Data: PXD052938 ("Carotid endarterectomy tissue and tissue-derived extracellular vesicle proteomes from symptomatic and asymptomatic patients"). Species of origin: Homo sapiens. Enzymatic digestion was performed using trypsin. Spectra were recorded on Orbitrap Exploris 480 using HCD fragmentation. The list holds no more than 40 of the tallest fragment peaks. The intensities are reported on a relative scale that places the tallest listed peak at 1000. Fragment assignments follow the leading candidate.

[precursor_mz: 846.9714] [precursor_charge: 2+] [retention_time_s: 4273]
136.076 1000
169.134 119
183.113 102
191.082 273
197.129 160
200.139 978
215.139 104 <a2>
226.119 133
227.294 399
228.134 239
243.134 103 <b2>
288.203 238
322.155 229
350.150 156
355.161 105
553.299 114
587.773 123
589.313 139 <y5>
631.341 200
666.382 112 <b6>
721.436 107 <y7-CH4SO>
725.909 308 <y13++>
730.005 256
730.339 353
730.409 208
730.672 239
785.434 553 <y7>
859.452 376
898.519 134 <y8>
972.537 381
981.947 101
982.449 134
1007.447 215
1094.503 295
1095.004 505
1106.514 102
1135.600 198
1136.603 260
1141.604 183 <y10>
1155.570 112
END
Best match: EIPVLNELPVPM(+15.99)VAR, 90%
Molecular formula: C76H129N19O22S
Precursor mass error: +0.1 ppm
Explained intensity: 17%
Protein's organism: Homo sapiens
Order not fixed by the main ion series: E1-I2, P3-L5, P9-V10, P11-R15
Probable second peptide in the scan: NIPTVNENLENYYLEVNQLEK (3+), giving b2 228.134, y5 631.341, y6 730.409, y7 859.452, y8 972.537, y9 1135.600